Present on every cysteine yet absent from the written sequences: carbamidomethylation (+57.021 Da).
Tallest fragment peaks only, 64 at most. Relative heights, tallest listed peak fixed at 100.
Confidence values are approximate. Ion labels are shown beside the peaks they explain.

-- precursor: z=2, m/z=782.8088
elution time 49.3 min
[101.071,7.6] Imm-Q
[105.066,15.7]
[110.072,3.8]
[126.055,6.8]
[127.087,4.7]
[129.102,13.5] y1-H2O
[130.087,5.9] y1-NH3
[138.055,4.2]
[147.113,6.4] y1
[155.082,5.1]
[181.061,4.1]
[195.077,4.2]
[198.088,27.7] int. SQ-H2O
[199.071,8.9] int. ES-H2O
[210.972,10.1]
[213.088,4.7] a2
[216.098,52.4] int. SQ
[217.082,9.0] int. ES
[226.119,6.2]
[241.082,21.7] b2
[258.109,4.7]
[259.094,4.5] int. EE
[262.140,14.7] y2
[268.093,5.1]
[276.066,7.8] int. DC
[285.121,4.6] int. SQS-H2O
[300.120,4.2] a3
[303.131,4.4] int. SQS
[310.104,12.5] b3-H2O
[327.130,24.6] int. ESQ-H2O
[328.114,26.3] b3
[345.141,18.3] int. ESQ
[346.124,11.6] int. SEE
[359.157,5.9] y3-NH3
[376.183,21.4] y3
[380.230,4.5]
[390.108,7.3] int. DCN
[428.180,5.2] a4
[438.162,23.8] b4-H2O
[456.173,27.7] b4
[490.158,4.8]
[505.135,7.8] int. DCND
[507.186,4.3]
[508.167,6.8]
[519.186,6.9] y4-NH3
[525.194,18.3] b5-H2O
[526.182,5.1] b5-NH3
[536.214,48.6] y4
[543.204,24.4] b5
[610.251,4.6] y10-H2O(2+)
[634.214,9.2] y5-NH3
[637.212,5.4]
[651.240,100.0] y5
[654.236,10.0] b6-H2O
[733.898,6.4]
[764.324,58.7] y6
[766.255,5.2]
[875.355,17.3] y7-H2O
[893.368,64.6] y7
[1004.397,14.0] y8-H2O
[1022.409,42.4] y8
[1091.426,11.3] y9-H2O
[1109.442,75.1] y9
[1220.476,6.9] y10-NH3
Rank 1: (-17.03)-QESQSEEIDCNDK
How sure: 99%
Lower-ranked matches: -
Modifications: cyclisation to pyroglutamate on the N-terminus | Formula: C60H93N17O30S | Calculated monoisotopic mass: 1563.5995 Da | Precursor error: +2.3 ppm | Protein match: Kininogen-1 (KNG1, P01042) | Residues: 19-31 | Protein's organism: Homo sapiens | Observed mass: 1563.603 Da | Order not shown by the fragments: Q1-E2

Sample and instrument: The sample analysed here came from Homo sapiens. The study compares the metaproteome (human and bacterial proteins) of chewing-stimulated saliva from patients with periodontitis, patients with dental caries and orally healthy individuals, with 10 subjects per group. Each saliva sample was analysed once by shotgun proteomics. The experiment used HCD for fragmentation.